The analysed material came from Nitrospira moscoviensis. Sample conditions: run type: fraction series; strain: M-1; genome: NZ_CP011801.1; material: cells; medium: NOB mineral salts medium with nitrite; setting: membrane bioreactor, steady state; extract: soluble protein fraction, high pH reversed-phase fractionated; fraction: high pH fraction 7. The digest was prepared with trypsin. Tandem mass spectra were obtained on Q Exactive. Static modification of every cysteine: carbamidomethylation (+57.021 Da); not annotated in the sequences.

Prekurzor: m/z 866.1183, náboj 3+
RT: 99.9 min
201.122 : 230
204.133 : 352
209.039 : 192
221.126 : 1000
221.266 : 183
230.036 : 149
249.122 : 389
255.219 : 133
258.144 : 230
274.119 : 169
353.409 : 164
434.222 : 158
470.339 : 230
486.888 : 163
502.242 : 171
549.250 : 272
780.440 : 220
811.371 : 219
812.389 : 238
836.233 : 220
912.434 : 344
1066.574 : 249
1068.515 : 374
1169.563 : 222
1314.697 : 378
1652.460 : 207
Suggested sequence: TFSLDGRPLLVDLTGVTYVDTEGK
Certainty: 90%
Lower-ranked matches: none close
Mods: none | Chemical formula: C116H186N28O39 | Error: -3.9 ppm | Explained intensity: 61% | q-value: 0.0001 | Precursor neutral mass: 2595.333 Da | Residues whose order the peaks leave open: T1-F2, S3-D12, G15-V16, Y18-V19, T21-E22, G23-K24
Ions assigned:
internal SL: 201.122
y2: 204.133
a2: 221.126
b2: 249.122
internal TGV: 258.144
y4: 434.222
y5: 549.250
y7: 811.371
y8: 912.434
y10: 1068.515
y11: 1169.563
b12: 1314.697